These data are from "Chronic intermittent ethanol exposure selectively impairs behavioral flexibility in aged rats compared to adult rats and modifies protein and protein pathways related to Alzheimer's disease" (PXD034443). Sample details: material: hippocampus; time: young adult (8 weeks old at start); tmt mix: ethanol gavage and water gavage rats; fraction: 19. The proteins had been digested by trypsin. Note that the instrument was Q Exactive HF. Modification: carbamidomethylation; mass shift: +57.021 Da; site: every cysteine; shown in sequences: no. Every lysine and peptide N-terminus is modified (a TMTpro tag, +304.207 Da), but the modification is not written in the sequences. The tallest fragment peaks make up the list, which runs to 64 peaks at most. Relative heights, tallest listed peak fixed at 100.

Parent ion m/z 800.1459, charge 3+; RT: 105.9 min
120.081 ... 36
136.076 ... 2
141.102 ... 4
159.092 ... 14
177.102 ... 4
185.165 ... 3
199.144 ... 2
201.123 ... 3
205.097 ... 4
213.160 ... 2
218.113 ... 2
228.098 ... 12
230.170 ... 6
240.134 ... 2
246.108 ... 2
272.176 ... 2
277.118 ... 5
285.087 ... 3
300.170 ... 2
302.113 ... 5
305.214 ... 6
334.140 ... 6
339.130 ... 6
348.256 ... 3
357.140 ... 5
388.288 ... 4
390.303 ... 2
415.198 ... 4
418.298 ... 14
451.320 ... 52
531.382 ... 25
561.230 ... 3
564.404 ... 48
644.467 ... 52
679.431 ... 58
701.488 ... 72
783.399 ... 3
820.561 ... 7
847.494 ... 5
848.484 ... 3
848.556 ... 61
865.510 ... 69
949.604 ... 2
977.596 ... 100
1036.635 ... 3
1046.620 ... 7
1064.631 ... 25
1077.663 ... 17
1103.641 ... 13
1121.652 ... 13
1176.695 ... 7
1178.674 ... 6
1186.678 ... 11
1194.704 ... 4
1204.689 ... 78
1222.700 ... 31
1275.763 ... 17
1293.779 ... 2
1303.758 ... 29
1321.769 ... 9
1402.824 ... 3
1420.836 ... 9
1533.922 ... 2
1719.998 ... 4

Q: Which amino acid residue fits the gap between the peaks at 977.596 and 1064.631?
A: They sit 87.035 apart, and that matches serine (S) (residue mass 87.032).

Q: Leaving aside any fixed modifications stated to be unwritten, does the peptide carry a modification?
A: None.

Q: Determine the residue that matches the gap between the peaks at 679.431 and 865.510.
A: That is a gap of 186.079, so it matches tryptophan (W) (residue mass 186.079).

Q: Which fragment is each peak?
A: Imm-F = 120.081, Imm-W = 159.092, int. GF-CO = 177.102, int. VL-CO = 185.165, int. VV = 199.144, int. TV = 201.123, int. GF = 205.097, int. VL = 213.160, int. SGT-H2O = 228.098, int. SGT = 246.108, int. LW-CO = 272.176, int. FE = 277.118, int. LW = 300.170, int. WD = 302.113, tag ion = 305.214, int. GFE = 334.140, a1 = 390.303, int. LWD = 415.198, b1 = 418.298, y1 = 451.320, b2 = 531.382, y2 = 564.404, b3 = 644.467, y3 = 679.431, b4 = 701.488, a5 = 820.561, y4-H2O = 847.494, y4-NH3 = 848.484, b5 = 848.556, y4 = 865.510, a6 = 949.604, b6 = 977.596, a7 = 1036.635, b7-H2O = 1046.620, b7 = 1064.631, y6 = 1077.663, b8-H2O = 1103.641, b8 = 1121.652, a9 = 1194.704, b9-H2O = 1204.689, b9 = 1222.700, a10 = 1293.779, b10-H2O = 1303.758, b10 = 1321.769, b11-H2O = 1402.824, b11 = 1420.836, b12 = 1533.922, b13 = 1719.998

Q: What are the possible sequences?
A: LLIGFESGTVVLWDLK
Assignment confidence: 99%

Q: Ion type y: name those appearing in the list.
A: y1, y2, y3, y4 and y6.